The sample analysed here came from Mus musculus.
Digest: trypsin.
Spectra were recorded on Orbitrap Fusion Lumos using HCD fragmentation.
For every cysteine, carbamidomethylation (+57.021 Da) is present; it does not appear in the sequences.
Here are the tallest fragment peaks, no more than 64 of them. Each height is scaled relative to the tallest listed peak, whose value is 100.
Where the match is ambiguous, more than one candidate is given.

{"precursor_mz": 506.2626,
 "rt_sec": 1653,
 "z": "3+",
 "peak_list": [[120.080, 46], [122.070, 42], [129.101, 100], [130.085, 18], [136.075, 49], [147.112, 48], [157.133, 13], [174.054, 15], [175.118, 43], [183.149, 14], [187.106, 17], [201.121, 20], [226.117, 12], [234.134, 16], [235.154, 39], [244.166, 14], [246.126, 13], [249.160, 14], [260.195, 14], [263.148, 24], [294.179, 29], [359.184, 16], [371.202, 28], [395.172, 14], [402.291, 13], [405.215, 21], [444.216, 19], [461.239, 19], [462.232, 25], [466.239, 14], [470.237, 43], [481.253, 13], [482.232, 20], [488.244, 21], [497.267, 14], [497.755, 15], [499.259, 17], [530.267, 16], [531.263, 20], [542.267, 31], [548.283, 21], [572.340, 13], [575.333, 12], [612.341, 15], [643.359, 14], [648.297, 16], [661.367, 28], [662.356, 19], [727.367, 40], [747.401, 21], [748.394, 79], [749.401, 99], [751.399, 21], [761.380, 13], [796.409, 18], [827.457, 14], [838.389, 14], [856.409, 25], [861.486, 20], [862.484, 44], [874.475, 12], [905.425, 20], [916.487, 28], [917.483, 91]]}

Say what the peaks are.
{"y(1)-H2O+": 129.101, "y(1)+": 147.112, "F immonium": 120.080, "y(6)+": 727.367, "b(6)+": 661.367, "y(3)+": 371.202, "y(7)+": 856.409, "internal-NFSL": 462.232, "b(5)+": 548.283, "y(4)-NH3+": 482.232, "b(8)+": 905.425, "b(4)-NH3+": 444.216, "y(1)-NH3+": 130.085, "y(4)+": 499.259, "b(5)-H2O+": 530.267, "y(5)+": 612.341, "y(7)-H2O+": 838.389, "b(6)-H2O+": 643.359, "internal-IQHS": 466.239, "y(4)-H2O+": 481.253}

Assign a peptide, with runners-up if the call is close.
1. KANFSLEDIQHSK (prob. 99%)

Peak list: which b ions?
b5, b6 and b8.